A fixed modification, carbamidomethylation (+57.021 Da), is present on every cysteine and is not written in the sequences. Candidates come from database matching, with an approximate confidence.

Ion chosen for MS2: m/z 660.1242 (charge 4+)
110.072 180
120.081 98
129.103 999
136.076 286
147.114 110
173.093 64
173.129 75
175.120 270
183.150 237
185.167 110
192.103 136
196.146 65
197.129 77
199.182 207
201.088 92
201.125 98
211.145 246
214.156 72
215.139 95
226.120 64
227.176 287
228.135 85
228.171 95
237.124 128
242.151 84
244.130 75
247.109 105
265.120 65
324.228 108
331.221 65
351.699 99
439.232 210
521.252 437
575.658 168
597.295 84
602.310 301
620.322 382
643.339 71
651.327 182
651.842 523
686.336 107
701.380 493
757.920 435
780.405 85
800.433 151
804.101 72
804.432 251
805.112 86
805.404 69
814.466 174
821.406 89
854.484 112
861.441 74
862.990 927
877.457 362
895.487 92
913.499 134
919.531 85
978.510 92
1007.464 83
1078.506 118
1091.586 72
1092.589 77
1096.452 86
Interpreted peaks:
  862.990 y15^2
  651.842 y11^2
  701.380 y12^2
  757.920 y13^2
  602.310 y10^2
  175.120 y1
  211.145 b2-NH3
  814.466 y14^2
  575.658 y15^3
  913.499 b8
  854.484 y15-NH3^2
  324.228 int(IPL)
  351.699 y5^2
  228.171 b2
  895.487 b8-H2O
  919.531 y16^2
  804.101 y21^3
  643.339 y11-NH3^2
  331.221 y2
Possible identities: {"VKAEEDKIPLLVVGNKSDLEERR": "99%"}
Molecular formula: C114H197N33O38
Mass error: +6.8 ppm
Intensity explained: 39%
Backbone bonds with an ion: 11 of 22
Protein: Ras-related protein Ral-B (RALB, P11234)
Position in protein: 114-136

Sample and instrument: This sample is of Homo sapiens origin. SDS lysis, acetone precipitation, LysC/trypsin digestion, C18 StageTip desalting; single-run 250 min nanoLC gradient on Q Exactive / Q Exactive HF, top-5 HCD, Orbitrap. The sample: material: cell line; strain: OVCA433. Proteins were subjected to digestion with trypsin. Note that fragmentation was by HCD.